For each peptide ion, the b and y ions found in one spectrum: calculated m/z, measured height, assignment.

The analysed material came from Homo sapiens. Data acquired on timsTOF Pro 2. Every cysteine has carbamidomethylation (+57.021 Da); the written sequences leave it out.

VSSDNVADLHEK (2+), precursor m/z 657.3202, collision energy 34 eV
274.140 [410] <b3+>
389.167 [755] <b4+>
413.214 [672] <y3+>
503.210 [636] <b5+>
526.298 [749] <y4+>
602.278 [535] <b6+>
641.325 [54] <y5+>
712.362 [999] <y6+>
811.431 [256] <y7+>
925.474 [416] <y8+>
1040.501 [291] <y9+>
1127.533 [470] <y10+>
1214.565 [268] <y11+>

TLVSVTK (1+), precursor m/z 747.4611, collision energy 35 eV
314.207 [999] <b3+>
347.229 [596] <y3+>
401.239 [736] <b4+>
434.261 [386] <y4+>
500.308 [666] <b5+>
533.329 [461] <y5+>
601.356 [292] <b6+>

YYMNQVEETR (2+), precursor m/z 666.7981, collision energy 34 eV
276.167 [762] <y2+>
327.134 [941] <b2+>
405.209 [474] <y3+>
534.252 [604] <y4+>
572.217 [704] <b4+>
633.320 [654] <y5+>
700.276 [554] <b5+>
761.379 [79] <y6+>
875.422 [999] <y7+>
1006.462 [597] <y8+>
1169.526 [575] <y9+>

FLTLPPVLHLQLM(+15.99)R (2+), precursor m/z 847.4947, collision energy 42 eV
261.160 [999] <b2+>
362.207 [804] <b3+>
475.292 [526] <b4+>
676.381 [254] <y5+>
813.440 [124] <y6+>
926.524 [620] <y7+>
1025.592 [319] <y8+>
1122.645 [485] <y9+>
1219.698 [639] <y10+>
1332.782 [367] <y11+>

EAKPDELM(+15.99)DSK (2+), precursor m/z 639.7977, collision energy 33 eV
349.172 [428] <y3+>
541.262 [999] <b5+>
738.334 [414] <y6+>
853.361 [357] <y7+>
950.414 [728] <y8+>
1045.451 [714] <b9+>
1078.509 [735] <y9+>